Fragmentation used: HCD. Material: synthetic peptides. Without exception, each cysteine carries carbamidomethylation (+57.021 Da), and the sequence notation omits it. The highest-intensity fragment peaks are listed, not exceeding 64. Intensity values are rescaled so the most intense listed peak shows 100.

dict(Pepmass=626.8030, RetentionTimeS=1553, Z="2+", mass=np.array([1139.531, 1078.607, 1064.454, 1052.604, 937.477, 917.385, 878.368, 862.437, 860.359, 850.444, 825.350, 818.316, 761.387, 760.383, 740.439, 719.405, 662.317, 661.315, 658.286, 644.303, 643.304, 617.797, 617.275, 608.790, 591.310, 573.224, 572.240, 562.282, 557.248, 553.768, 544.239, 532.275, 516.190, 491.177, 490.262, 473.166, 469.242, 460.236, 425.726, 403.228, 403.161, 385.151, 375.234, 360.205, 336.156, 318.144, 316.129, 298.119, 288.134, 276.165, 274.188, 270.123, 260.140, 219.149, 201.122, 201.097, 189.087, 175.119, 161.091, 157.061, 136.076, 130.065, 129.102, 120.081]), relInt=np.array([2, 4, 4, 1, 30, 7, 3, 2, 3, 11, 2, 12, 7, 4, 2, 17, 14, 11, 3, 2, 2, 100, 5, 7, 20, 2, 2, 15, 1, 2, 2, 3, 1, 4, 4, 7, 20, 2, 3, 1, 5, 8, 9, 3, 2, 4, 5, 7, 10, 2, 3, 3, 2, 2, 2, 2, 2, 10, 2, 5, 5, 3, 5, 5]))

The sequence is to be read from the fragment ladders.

For the precursor at m/z 626.8030 in charge state 2+, the neutral mass is 1251.591 Da.

Stepping through the y ions from the C-terminus, beginning from water plus a proton (19.018):
y1 175.119: +156.101 = R
y2 276.165: +101.046 = T
y3 375.234: +99.069 = V
y4 490.262: +115.028 = D
y5 591.310: +101.048 = T
y6 719.405: +128.095 = K
y7 850.444: +131.039 = M
y8 937.477: +87.033 = S
End of the y ladder to MH+: 315.12 = a gap consistent with E + W

Here is the b series, read from the N-terminus and starting from a proton (1.007):
b2 316.129: +315.122 = a gap consistent with E + W
b3 403.161: +87.032 = S
b? 878.368: +475.207 = a stretch that the mass alone does not identify
Final b -> MH+ less water: 356.22 = a stretch that the mass alone does not identify

So far the sequence reads <gap 315.122>SMKTDVTR, with masses in place of the unread parts.

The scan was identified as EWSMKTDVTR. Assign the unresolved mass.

- EW: calculated 315.122, observed 315.122
Total: 1251.592 Da calculated, 1251.591 Da from the precursor.

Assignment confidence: 99%
Interpreted peaks:
y1+	175.119
int(VT)	201.122
y2+	276.165
a2+	288.134
b2-H2O+	298.119
b2+	316.129
y6++	360.205
y3+	375.234
b3-H2O+	385.151
b3+	403.161
y7++	425.726
y8-H2O++	460.236
y8++	469.242
y4+	490.262
b4-H2O+	516.190
y9-NH3++	553.768
y9++	562.282
y5+	591.310
p-H2O++	617.797
y6+	719.405
y7+	850.444
b7-H2O+	860.359
b7+	878.368
y8+	937.477
Apparently also in the isolation window: TSFVCTYCSK (2+), giving b2+ 189.087, b3+ 336.156, y5+ 658.286, y6+ 818.316, y7+ 917.385, y8+ 1064.454